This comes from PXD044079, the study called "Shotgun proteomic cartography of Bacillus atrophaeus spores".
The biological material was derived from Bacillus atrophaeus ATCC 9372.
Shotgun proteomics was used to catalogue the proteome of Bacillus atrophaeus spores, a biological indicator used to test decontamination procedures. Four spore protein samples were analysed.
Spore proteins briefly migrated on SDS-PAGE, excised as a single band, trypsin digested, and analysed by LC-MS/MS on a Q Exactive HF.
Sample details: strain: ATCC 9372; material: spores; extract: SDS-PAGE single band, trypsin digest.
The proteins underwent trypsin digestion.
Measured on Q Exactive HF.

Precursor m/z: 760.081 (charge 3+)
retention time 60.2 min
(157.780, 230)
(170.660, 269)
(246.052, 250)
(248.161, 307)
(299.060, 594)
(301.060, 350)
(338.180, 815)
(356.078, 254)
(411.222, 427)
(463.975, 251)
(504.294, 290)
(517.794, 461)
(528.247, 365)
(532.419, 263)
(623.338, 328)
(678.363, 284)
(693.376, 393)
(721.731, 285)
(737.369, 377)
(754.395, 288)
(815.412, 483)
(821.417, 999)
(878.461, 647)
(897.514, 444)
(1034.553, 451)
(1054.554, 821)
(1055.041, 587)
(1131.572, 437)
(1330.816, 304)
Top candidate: VASLALRGEHINDQHIIYTK
Confidence: fairly high, 90%
Modified residues: none
Calculated monoisotopic mass: 2277.2230 Da
Share of listed intensity explained: 34%
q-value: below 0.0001
Organism: Bacillus atrophaeus
Precursor neutral mass: 2277.221 Da
Residues the ladder does not order: V1-A2, S3-E9, N12-H15, T19-K20
Annotation: 821.42 -> b15(2+), 1054.55 -> y18(2+), 517.79 -> b10(2+), 897.51 -> b9, 1131.57 -> y9, 411.22 -> y3, 248.16 -> y2, 754.40 -> precursor-NH3(3+)